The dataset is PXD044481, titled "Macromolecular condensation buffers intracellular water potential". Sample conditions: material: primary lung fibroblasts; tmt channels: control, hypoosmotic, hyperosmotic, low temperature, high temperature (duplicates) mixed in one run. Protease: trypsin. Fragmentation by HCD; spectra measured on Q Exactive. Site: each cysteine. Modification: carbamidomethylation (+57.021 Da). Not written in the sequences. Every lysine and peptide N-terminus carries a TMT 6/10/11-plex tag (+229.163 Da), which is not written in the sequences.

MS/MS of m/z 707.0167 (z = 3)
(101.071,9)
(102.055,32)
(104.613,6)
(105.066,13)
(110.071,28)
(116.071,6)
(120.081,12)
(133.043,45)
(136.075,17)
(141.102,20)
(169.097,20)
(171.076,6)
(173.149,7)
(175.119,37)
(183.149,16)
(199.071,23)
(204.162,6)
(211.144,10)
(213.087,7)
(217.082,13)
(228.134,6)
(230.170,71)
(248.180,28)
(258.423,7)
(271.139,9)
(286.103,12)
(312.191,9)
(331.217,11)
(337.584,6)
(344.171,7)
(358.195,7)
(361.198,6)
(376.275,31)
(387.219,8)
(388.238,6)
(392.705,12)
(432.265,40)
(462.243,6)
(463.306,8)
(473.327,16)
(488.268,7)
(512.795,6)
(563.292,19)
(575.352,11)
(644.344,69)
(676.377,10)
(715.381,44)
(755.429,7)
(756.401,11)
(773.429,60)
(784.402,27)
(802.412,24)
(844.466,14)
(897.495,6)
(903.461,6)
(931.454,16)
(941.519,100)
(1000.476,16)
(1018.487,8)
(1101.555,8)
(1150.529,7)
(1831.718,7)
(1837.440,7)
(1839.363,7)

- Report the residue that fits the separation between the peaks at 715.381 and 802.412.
  Subtraction gives 87.031, which matches the residue mass of serine (S) (87.032).

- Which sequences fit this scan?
  TTPDASESCPAPLTTWR
Assignment confidence: near certain, 99%

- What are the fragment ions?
  102.055 -> E immonium, 133.043 -> C(cam) immonium, 141.102 -> int(PA-CO), 169.097 -> int(PA), 175.119 -> y1, 183.149 -> int(PL-CO), 199.071 -> int(SE-H2O), 211.144 -> int(PL), 213.087 -> int(PD), 217.082 -> int(SE), 230.170 -> intact tag, 312.191 -> int(PLT), 331.217 -> b1, 344.171 -> y2-NH3, 361.198 -> y2, 387.219 -> y6 2+, 432.265 -> b2, 462.243 -> y3, 563.292 -> y4, 644.344 -> b4, 676.377 -> y5, 715.381 -> b5, 756.401 -> y6-NH3, 773.429 -> y6, 784.402 -> b6-H2O, 802.412 -> b6, 844.466 -> y7, 903.461 -> a7, 931.454 -> b7, 941.519 -> y8, 1000.476 -> b8-H2O, 1018.487 -> b8, 1101.555 -> y9

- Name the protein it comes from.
  Calmodulin-regulated spectrin-associated protein 1 (Camsap1, A2AHC3), residues 836 to 852.

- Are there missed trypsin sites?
  Missed cleavages: none.

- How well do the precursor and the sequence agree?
  Calculated m/z 707.0158 implies an error of +1.3 ppm.

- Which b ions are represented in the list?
  b1, b2, b4, b5, b6, b7 and b8.